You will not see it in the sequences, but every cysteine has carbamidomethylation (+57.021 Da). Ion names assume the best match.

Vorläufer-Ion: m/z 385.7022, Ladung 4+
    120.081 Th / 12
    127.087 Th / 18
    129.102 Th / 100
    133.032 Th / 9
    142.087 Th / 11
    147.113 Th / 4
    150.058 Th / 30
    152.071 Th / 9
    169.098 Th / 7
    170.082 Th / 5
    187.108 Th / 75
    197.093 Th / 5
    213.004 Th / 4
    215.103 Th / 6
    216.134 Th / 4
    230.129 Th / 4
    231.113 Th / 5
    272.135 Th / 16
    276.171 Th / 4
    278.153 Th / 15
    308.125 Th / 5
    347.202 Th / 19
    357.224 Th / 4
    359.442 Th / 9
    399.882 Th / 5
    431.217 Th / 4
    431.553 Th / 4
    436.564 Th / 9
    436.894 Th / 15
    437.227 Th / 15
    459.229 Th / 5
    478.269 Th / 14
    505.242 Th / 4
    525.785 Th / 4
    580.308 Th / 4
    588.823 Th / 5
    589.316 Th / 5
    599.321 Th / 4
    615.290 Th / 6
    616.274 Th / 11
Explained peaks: 150.058 -> y1 +M; 278.153 -> y2 +K; 478.269 -> y4 +SI; 347.202 -> y6++ +SK; 525.785 -> y9++ +KND; 599.321 -> y10++ +F; 399.882 -> y10+++; 215.103 -> b2 +DV; 197.093 -> b2-H2O; 187.108 -> a2; 505.242 -> internal-FKND; 120.081 -> Imm-F
Ranking:
- DVQFKNDSKSIKM (confidence 99%)
Molecular formula: C66H110N18O22S | Precursor mass error: +2.2 ppm | Explained intensity: 39% | Taxon: Trichoplusia ni | Neutral mass: 1538.780 Da | Residues the ladder does not order: D1-V2, K5-D7, S8-K9, S10-I11

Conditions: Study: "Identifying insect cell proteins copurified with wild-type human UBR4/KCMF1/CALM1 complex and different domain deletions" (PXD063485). The sample is from Trichoplusia ni. Experimental condition: strain: High Five cells; material: purified recombinant human UBR4/KCMF1/CALM1 complex with copurified insect proteins; extract: HisTrap affinity and size-exclusion purification. Digestion: Asp-N. Setup: Orbitrap Exploris 480, HCD.